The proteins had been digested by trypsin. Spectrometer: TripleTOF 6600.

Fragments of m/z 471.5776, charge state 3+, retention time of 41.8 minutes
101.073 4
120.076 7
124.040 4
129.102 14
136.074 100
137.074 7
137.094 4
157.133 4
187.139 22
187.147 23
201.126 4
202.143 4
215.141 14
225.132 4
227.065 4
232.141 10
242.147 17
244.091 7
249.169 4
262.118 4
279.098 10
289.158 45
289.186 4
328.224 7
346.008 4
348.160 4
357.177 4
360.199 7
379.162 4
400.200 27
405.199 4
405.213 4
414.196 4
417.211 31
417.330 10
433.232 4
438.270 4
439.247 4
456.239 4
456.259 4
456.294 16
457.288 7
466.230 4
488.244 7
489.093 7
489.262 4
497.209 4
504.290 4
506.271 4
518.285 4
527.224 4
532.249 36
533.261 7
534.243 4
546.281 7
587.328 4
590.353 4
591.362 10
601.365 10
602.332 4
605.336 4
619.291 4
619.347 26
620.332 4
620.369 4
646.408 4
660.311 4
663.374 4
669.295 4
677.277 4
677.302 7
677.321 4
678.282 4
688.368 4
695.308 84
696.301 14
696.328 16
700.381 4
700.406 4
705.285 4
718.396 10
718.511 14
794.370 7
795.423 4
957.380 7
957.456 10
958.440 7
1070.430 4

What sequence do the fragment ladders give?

The precursor is at m/z 471.5776, its charge is 3+, and its neutral mass is 1411.711 Da.

In the y series, reading runs from the C-terminus and begins at water plus a proton (19.018):
y2 232.141: +213.123 = possibly G + R, or N + V (order not shown)
y3 289.158: +57.017 = G
y4 417.211: +128.053 = Q
y5 532.249: +115.038 = D
y6 695.308: +163.059 = Y
y7 794.370: +99.062 = V
Intact peptide (MH+) less the final y ion: 618.35 = a stretch of undetermined residues

The b series is read from the N-terminus and starts from a proton (1.007):
b2 215.141: +214.134 = possibly L/I + T (order not shown)
b3 328.224: +113.083 = L/I
b4 456.294: +128.070 = Q
b5 619.347: +163.053 = Y
b6 718.396: +99.049 = V

So far the sequence reads <214.134>LQYVYDQG<213.123>, with masses in place of the unread parts. L stands for leucine or isoleucine, which have the same mass.

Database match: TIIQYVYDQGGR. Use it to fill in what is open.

TI weighs 214.132, for the gap of 214.134.
GR weighs 213.123, for the gap of 213.123.
Total: 1411.710 Da calculated, 1411.711 Da from the precursor.

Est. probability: 0.99
Explained peaks:
| m/z | ion |
|---|---|
| 136.074 | imm. Y |
| 695.308 | y_6 |
| 289.158 | y_3 |
| 532.249 | y_5 |
| 417.211 | y_4 |
| 400.200 | y_4-NH3 |
| 619.347 | b_5 |
| 187.147 | a_2 |
| 242.147 | internal IQ |
| 456.294 | b_4 |
| 215.141 | b_2 |
| 696.301 | y_6 M+1 |
| 232.141 | y_2 |
| 279.098 | internal YD |
| 718.396 | b_6 |
| 957.456 | y_8 |
| 244.091 | internal DQ |
| 328.224 | b_3 |
| 533.261 | y_5 M+1 |
| 677.302 | y_6-H2O |
| 794.370 | y_7 |
| 101.073 | imm. Q |
| 348.160 | y_6(2+) |
| 405.213 | internal IQY |
| 438.270 | b_4-H2O |
| 439.247 | b_4-NH3 |
| 504.290 | internal IQYV |
| 534.243 | y_9-H2O(2+) |
| 602.332 | b_5-NH3 |
| 678.282 | y_6-NH3 |
| 700.406 | b_6-H2O |